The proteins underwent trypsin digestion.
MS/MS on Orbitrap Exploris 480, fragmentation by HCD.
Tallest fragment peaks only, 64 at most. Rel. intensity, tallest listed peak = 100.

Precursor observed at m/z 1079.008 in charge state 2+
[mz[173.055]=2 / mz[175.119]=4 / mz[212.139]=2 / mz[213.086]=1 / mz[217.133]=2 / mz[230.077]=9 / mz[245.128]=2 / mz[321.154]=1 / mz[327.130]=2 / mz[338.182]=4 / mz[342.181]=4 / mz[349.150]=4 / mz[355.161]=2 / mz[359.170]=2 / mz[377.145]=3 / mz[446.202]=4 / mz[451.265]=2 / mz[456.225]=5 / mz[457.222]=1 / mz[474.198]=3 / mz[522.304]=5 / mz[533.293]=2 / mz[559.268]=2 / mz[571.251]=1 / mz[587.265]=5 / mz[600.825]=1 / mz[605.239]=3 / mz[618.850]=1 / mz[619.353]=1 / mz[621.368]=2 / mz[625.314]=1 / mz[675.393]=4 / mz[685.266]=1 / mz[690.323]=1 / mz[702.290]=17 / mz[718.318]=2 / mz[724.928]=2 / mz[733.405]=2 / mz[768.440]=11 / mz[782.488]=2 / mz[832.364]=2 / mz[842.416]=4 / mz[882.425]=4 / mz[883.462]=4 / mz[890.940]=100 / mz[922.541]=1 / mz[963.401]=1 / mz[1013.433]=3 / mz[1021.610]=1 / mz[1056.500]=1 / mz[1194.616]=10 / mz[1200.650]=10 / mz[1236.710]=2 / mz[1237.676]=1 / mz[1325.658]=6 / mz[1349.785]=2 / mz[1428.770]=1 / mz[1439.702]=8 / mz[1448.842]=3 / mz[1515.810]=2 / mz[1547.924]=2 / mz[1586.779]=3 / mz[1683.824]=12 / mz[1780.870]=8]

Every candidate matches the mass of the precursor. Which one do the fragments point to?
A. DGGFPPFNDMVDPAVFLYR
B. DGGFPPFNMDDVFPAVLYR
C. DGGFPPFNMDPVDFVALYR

C fits best. The b and y ions that match come to 18 for A, 20 for B and 23 for C.

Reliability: 99%
Peaks accounted for: y15(2+) (890.940), internal-PPFNMD (702.290), y14 (1683.824), y6 (768.440), y10 (1194.616), b3 (230.077), y12 (1439.702), y15 (1780.870), y11 (1325.658), y4 (522.304), internal-PPFN (456.225), internal-PPFNM (587.265), internal-FPP (342.181), a5 (446.202), a4 (349.150), y15-NH3(2+) (882.425), y2 (338.182), y14(2+) (842.416), y7 (883.462), y1 (175.119), y13 (1586.779), b5 (474.198), internal-PFNMD (605.239), b4 (377.145), y3 (451.265), internal-FP-CO (217.133), internal-FP (245.128), y5 (621.368), internal-PFN (359.170), b7 (718.318), b2 (173.055), b8 (832.364), b9 (963.401), a7 (690.323), y2-NH3 (321.154), b6 (571.251), internal-DP (213.086)
Another precursor seems to contribute: GGTLVVVRPEVELVVTASDIPEQITVDLTGK (3+), giving y5 (533.293), y7 (733.405), b8 (782.488), y11 (1200.650), b13 (1349.785), b14 (1448.842), b15 (1547.924)